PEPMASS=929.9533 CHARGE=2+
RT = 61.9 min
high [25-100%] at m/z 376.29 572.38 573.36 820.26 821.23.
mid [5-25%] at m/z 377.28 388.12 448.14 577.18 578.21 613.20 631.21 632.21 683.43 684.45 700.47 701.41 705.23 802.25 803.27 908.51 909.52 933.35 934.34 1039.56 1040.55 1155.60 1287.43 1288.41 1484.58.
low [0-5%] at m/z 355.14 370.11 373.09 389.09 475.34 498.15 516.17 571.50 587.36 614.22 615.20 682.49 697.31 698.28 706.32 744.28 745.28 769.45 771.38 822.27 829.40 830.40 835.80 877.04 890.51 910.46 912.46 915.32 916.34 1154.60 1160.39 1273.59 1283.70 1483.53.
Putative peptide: [Acetyl]-M[Oxidation]EEEQDLPEQPVK[TMT6plex]
Match confidence: 0.99
Other possibilities: none in contention
Mods: acetylation on the N-terminus, oxidation on M1 and a TMT 6/10/11-plex tag on K13
Formula: C76[13C]4H128N17[15N]O30S
Theoretical neutral mass: 1857.8869 Da
Intensity explained: 55%
Bonds covered: 10 of 12
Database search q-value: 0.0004
Protein: Protein phosphatase EYA3 (EYA3, Q99504)
Residues: 1-13
Peak assignments: [(376.29, "y1"), (475.34, "y2"), (572.38, "y3"), (700.47, "y4"), (829.40, "y5"), (1039.56, "y7"), (1154.60, "y8"), (448.14, "b3"), (577.18, "b4"), (705.23, "b5"), (820.26, "b6"), (933.35, "b7"), (1287.43, "b10"), (1483.53, "b12"), (682.49, "y4-H2O"), (683.43, "y4-NH3"), (908.51, "y6-H2O"), (909.52, "y6-NH3"), (802.25, "b6-H2O"), (915.32, "b7-H2O"), (377.28, "y1 13C"), (578.21, "b4 13C"), (684.45, "y4-NH3 13C"), (706.32, "b5 13C"), (910.46, "y6-NH3 13C")]

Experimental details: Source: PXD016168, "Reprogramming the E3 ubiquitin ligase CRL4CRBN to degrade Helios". Sample origin: Homo sapiens. The sample: run type: fraction series; strain: Jurkat; material: cells; health: T-cell acute lymphoblastic leukemia cell line; time: 4 hours; tmt channels: vehicle (DMSO) x3, ALV1 1 µM, ALV2 1 µM; fraction: 1. Proteins were subjected to digestion with trypsin. These are CID spectra acquired on Orbitrap Fusion Lumos. Fragments were measured at unit resolution, so match them within 0.5 m/z.